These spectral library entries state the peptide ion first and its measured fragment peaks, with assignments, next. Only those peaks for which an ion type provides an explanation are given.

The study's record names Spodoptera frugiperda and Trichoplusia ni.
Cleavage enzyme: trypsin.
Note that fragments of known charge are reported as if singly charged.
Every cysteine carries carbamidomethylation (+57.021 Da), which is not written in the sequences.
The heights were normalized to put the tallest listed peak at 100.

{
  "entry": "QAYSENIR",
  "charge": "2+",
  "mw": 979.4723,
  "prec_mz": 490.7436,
  "mz_values": [112.087, 136.076, 157.108, 158.092, 172.108, 175.119, 182.093, 183.077, 199.071, 200.103, 217.082, 223.108, 233.092, 251.103, 271.175, 288.203, 331.125, 345.156, 385.218, 402.246, 513.279, 531.289, 600.310, 601.299, 618.320, 675.272, 763.372, 764.351, 781.381, 852.421],
  "intensity_values": [3, 100, 3, 6, 15, 38, 31, 7, 4, 6, 5, 6, 3, 4, 5, 6, 4, 3, 4, 19, 3, 17, 3, 3, 57, 4, 4, 3, 54, 11],
  "ann": ["imm(R-NH3)", "imm(Y)", "y1-H2O", "y1-NH3", "a2", "y1", "b2-H2O", "b2-NH3", "internal SE-H2O", "b2", "internal SE", "internal YS-CO", "internal YS-H2O", "internal YS", "y2-NH3", "y2", "internal SEN", "b3-H2O", "y3-NH3", "y3", "y4-H2O", "y4", "y5-H2O", "y5-NH3", "y5", "b6-H2O", "y6-H2O", "y6-NH3", "y6", "y7"]
}
Probability correct: 0.99

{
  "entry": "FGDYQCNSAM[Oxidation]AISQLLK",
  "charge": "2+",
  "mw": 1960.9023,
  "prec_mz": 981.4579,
  "mz_values": [120.081, 129.102, 130.086, 136.076, 147.113, 201.124, 205.097, 216.098, 242.186, 251.103, 260.197, 279.099, 292.129, 320.124, 329.182, 336.118, 373.281, 442.267, 455.192, 483.187, 484.312, 501.339, 588.371, 594.223, 611.246, 701.455, 772.493, 855.533, 919.529, 926.569, 990.572, 1013.597, 1077.601, 1127.640, 1190.425, 1191.635, 1287.669, 1351.666],
  "intensity_values": [60, 24, 17, 66, 33, 5, 12, 17, 5, 24, 31, 9, 23, 100, 23, 7, 19, 7, 31, 10, 6, 9, 66, 6, 11, 17, 23, 12, 11, 16, 13, 16, 12, 16, 6, 7, 31, 10],
  "ann": ["imm(F)", "y1-H2O", "y1-NH3", "imm(Y)", "y1", "internal IS", "b2", "internal SQ", "y2-H2O", "internal DY-CO", "y2", "internal DY", "a3", "b3", "internal ISQ", "internal GDY", "y3", "internal ISQL", "a4", "b4", "y4-NH3", "y4", "y5", "b5-NH3", "b5", "y6", "y7", "y8-CH4SO", "y8", "y9-CH4SO", "y9", "y10-CH4SO", "y10", "y11-CH4SO", "b10", "y11", "y12-CH4SO", "y12"]
}
Probability correct: 0.99

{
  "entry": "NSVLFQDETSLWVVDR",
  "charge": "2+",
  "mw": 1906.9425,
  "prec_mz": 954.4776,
  "mz_values": [120.081, 169.097, 174.087, 175.119, 184.072, 185.165, 187.108, 201.123, 202.082, 213.160, 233.165, 244.093, 261.159, 273.155, 276.133, 283.140, 290.146, 301.151, 328.113, 346.125, 389.215, 397.209, 414.235, 488.285, 674.366, 874.484, 975.525, 1104.570, 1219.595, 1329.646, 1330.622, 1347.654, 1494.722, 1607.807],
  "intensity_values": [31, 7, 9, 60, 8, 6, 5, 6, 37, 5, 8, 5, 7, 11, 7, 38, 13, 100, 4, 4, 20, 4, 13, 21, 19, 16, 21, 30, 46, 7, 20, 38, 66, 32],
  "ann": ["imm(F)", "internal SV-H2O", "a2", "y1", "b2-H2O", "internal VL-CO", "internal SV", "internal SL", "b2", "internal VL", "internal LF-CO", "internal QD", "internal LF", "a3", "internal FQ", "b3-H2O", "y2", "b3", "internal DET-H2O", "internal DET", "y3", "b4-NH3", "b4", "y4", "y5", "y7", "y8", "y9", "y10", "y11-H2O", "y11-NH3", "y11", "y12", "y13"]
}
Probability correct: 0.99